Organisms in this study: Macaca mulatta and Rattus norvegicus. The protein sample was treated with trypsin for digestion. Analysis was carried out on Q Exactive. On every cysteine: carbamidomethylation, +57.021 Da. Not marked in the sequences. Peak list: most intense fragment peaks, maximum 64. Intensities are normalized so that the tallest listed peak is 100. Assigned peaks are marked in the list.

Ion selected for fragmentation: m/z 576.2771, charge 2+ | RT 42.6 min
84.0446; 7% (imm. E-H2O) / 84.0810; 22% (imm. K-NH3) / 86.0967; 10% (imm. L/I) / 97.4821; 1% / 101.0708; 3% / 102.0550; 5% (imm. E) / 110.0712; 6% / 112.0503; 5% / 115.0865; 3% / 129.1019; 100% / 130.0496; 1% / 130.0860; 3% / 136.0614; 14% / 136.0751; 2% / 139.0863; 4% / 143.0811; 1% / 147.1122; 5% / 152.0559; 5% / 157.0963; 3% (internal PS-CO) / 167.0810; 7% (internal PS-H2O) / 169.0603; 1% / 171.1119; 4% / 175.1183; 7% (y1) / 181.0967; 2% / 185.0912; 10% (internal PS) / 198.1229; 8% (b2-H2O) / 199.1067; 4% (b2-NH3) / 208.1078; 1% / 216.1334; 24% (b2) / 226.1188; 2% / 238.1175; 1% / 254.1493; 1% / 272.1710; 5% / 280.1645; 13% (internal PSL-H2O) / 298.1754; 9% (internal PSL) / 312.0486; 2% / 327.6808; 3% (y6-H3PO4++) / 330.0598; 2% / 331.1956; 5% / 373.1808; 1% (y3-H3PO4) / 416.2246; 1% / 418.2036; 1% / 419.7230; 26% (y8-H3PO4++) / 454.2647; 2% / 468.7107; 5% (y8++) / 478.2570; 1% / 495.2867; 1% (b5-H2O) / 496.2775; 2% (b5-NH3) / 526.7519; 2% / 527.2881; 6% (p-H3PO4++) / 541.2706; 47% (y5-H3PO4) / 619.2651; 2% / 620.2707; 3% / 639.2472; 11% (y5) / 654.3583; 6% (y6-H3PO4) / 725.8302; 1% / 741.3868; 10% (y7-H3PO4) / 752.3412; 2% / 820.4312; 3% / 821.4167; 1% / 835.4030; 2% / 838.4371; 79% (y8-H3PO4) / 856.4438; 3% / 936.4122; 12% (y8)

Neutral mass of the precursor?
Result 1150.540 Da; calc: (m/z − 1.00728) × 2.

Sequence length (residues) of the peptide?
The peptide has 10 residues.

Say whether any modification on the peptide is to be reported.
Yes, specifically phosphorylation on S9.

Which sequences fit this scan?
SKPSLPAES(ph)R, 99%

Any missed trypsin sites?
Count: 0.

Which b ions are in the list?
b2.

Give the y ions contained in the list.
y1, y5 and y8.